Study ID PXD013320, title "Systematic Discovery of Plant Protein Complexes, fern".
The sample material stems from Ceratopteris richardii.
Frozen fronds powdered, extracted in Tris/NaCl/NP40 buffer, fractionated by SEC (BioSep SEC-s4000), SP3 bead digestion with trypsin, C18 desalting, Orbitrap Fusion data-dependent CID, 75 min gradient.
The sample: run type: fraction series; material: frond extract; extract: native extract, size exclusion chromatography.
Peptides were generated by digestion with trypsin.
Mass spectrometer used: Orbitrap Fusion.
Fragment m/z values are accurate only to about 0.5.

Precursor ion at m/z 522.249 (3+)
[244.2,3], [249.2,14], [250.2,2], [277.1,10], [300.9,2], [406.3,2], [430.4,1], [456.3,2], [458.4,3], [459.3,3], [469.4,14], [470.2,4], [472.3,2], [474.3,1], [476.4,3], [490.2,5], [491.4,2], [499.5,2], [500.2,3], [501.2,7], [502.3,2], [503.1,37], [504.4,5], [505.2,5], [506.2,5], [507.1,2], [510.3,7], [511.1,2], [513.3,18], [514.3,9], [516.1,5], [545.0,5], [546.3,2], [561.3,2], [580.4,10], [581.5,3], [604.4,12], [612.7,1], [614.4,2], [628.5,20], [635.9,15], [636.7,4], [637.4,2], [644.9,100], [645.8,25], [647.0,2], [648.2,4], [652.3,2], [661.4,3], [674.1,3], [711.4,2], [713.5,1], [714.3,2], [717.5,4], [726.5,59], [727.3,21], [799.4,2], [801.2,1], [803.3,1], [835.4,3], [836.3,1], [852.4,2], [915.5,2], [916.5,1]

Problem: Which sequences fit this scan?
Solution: IYEAHVGM(ox)SSTEPK - 99%

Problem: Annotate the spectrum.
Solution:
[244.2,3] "y2", [249.2,14] "a2", [250.2,2] "none", [277.1,10] "b2", [300.9,2] "none", [406.3,2] "none", [430.4,1] "none", [456.3,2] "none", [458.4,3] "none", [459.3,3] "none", [469.4,14] "none", [470.2,4] "none", [472.3,2] "none", [474.3,1] "none", [476.4,3] "y9++", [490.2,5] "none", [491.4,2] "none", [499.5,2] "none", [500.2,3] "none", [501.2,7] "none", [502.3,2] "none", [503.1,37] "b9++", [504.4,5] "none", [505.2,5] "none", [506.2,5] "none", [507.1,2] "none", [510.3,7] "none", [511.1,2] "none", [513.3,18] "none", [514.3,9] "none", [516.1,5] "none", [545.0,5] "y10++", [546.3,2] "none", [561.3,2] "y5", [580.4,10] "y11++", [581.5,3] "none", [604.4,12] "none", [612.7,1] "none", [614.4,2] "none", [628.5,20] "none", [635.9,15] "y12-H2O++", [636.7,4] "none", [637.4,2] "none", [644.9,100] "y12++", [645.8,25] "none", [647.0,2] "none", [648.2,4] "y6", [652.3,2] "none", [661.4,3] "b12++", [674.1,3] "none", [711.4,2] "none", [713.5,1] "none", [714.3,2] "none", [717.5,4] "none", [726.5,59] "y13++", [727.3,21] "none", [799.4,2] "none", [801.2,1] "none", [803.3,1] "none", [835.4,3] "none", [836.3,1] "none", [852.4,2] "none", [915.5,2] "none", [916.5,1] "none"

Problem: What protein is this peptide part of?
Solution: 1,4-alpha-glucan branching enzyme (KP509_17G017100, A0A8T2SVY4), residues 329 to 342.

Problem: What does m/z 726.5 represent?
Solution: The signal at m/z 726.5 corresponds to y13++, namely the last 13 residues (YEAHVGMSSTEPK), charge 2+.

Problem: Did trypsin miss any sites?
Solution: There are none.